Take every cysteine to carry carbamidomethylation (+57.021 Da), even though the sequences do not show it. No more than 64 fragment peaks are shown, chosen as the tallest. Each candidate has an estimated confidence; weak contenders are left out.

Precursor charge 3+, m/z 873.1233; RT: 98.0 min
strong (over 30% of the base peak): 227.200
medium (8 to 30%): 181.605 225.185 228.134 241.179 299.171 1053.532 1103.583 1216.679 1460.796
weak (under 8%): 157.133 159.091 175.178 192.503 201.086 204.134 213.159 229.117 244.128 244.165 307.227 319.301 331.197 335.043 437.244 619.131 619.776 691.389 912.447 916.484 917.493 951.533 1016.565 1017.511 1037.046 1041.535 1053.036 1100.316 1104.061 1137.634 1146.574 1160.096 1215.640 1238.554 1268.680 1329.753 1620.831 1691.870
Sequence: INALTAAAEAACMILSVDETIKSPK
Confidence in the match: very strong, 99%
Modified residues: only the fixed ones; Theoretical neutral mass: 2616.3503 Da; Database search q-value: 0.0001; Precursor neutral mass: 2616.348 Da; Residues whose order the peaks leave open: I1-N2, L4-T5, A7-A10, D18-K22, P24-K25
Peak identities: y2 (244.17), y3 (331.20), y8 (917.49), y9 (1016.57), y10 (1103.58), y11 (1216.68), y12 (1329.75), y13 (1460.80), y14 (1620.83), y15 (1691.87), y19(2+) (1017.51), y20(2+) (1053.04), y22(2+) (1160.10), b2 (228.13), b3 (299.17), int. TAA (244.13), y20(2+) iso1 (1053.53)

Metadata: The sample was taken from Drosophila melanogaster. Recorded for this sample: material: ovary; genotype: transgenic Zucchini-TurboID; treatment: bait: Zucchini-TurboID; extract: streptavidin-enriched biotinylated peptides. Digestion was done with trypsin. The mass spectrometer used was Orbitrap Eclipse, with HCD as the fragmentation method.